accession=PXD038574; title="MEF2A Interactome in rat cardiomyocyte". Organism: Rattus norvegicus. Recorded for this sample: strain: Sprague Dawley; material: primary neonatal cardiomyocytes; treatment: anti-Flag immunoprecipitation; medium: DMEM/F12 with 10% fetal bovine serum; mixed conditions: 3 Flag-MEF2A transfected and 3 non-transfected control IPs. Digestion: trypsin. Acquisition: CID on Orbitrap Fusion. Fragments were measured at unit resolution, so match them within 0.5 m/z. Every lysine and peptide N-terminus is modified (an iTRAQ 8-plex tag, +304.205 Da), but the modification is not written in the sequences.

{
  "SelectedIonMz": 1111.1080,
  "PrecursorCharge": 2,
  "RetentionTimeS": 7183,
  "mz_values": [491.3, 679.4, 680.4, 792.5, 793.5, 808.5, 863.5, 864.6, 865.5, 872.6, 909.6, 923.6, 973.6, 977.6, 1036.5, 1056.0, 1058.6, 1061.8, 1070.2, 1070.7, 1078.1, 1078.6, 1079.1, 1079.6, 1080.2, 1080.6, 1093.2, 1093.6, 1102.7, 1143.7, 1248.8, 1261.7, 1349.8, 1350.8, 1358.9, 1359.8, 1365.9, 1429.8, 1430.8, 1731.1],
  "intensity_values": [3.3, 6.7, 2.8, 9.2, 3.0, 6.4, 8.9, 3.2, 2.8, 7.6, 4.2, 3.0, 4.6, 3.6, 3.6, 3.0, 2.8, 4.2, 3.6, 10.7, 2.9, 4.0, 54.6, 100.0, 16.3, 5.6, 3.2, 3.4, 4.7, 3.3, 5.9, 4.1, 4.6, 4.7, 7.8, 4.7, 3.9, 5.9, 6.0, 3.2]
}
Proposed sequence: SVGMIAGGTGITPM[Oxidation]LQVIR - 90%
PTMs: oxidation on M14; Elemental formula: C89[13C]7H169N26[15N]O28S2; Calculated mass: 2220.2277 Da; Error: -11.8 ppm; Cleavages seen: 8 of 18; Precursor neutral mass: 2220.201 Da
Marked peaks:
872.6: y7
973.6: y8
1143.7: y10
1358.9: y13
1731.1: y17
491.3: b2
679.4: b4
792.5: b5
863.5: b6
977.6: b8
1078.6: b9
1248.8: b11
1349.8: b12
680.4: b4 iso1
793.5: b5 iso1
864.6: b6 iso1
1350.8: b12 iso1
1359.8: y13 iso1